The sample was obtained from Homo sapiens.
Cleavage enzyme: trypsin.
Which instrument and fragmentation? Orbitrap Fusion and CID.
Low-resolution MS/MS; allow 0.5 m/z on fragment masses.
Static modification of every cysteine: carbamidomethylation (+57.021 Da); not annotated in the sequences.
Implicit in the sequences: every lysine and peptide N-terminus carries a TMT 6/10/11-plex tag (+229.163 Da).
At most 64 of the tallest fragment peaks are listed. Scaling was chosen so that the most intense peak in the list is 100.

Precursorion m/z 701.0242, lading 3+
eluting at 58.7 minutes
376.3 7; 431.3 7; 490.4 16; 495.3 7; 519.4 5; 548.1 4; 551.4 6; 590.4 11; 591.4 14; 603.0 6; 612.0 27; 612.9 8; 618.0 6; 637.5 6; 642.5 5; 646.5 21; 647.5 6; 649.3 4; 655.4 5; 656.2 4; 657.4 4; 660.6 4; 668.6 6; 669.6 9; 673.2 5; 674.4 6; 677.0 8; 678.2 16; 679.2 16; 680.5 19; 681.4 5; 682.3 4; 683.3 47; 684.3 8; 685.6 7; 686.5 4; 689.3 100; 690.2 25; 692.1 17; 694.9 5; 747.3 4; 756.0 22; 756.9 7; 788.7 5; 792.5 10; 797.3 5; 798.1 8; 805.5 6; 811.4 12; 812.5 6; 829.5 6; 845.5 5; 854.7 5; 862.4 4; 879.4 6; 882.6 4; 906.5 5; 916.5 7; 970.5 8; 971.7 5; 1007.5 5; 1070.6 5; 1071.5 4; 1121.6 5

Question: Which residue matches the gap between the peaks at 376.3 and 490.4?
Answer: The difference is 114.1, which corresponds to asparagine (N), residue mass 114.0.

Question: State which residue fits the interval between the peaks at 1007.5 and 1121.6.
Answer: Difference 114.1, in line with asparagine (N) (residue mass 114.0).

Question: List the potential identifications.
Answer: MQSTQTTNTSNSTNK
P(correct): 99%

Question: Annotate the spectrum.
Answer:
* 376.3 = y1
* 490.4 = y2
* 591.4 = y3
* 678.2 = y4
* 792.5 = y5
* 879.4 = y6
* 805.5 = b5
* 906.5 = b6
* 1007.5 = b7
* 1121.6 = b8
* 612.0 = b9^2
* 756.0 = b12^2
* 646.5 = b10-H2O^2

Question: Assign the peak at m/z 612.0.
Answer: The identity of the m/z 612.0 peak is b9^2: the first 9 residues (MQSTQTTNT), charge 2+.